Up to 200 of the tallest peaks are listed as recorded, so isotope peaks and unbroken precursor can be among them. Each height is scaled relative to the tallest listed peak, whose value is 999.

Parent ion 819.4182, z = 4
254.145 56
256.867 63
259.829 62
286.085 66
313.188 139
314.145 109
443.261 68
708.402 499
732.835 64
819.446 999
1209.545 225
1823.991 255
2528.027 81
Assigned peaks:
- y4, 443.261
- y7, 708.402
- y18, 1823.991
- b4, 313.188
Potential peptides:
1) AAAVMATSSAATTTSEPARPPQQQAAAPPAPQAK | low, 60%
2) none of these | low, 40%
Neutral mass: 3273.644 Da

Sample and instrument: Material from Nitrososphaera viennensis EN76 was analysed. Conditions of this sample: strain: EN76; material: cells; treatment: copper limitation (TETA chelator); time: 13 days; extract: TRIzol protein extract. The proteins were cleaved with trypsin. The instrument in this experiment was Q Exactive Plus. These are deconvoluted peaks, so an ion of higher charge, the precursor included, can appear at its 1+ m/z.